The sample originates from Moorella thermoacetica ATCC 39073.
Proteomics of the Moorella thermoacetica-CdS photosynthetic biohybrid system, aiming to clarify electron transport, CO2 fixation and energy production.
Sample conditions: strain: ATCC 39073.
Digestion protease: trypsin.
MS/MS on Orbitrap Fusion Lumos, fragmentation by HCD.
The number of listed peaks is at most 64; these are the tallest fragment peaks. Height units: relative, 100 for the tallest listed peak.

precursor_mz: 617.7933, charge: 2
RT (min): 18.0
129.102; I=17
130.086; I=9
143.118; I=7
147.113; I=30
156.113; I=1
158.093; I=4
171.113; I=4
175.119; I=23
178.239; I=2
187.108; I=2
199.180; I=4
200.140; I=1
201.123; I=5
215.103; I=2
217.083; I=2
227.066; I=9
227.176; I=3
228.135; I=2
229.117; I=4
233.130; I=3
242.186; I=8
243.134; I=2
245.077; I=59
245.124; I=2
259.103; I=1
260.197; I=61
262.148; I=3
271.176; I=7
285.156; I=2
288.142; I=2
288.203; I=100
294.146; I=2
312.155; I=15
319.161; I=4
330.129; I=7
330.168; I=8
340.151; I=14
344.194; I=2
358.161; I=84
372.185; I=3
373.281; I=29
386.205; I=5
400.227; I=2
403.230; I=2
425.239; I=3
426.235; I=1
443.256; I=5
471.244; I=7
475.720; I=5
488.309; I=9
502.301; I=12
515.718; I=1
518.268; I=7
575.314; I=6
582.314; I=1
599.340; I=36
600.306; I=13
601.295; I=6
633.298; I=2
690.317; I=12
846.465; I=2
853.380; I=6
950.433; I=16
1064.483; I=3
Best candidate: AVNPYGDGQASR
Reliability: strong
Modified residues: none
Monoisotopic mass: 1233.5738 Da
Bonds covered: 8 of 11
Precursor neutral mass: 1233.572 Da
Cleavage: one end was not made by the enzyme
Residues the ladder does not order: A1-V2, G8-A10
Assignments: {"a2+": 143.118, "y1-NH3+": 158.093, "b2+": 171.113, "y1+": 175.119, "y2-NH3+": 245.124, "y2+": 262.148, "b3+": 285.156, "y9++": 475.720, "y5+": 518.268, "y6+": 633.298, "y7+": 690.317, "y8+": 853.380, "y9+": 950.433, "y10+": 1064.483}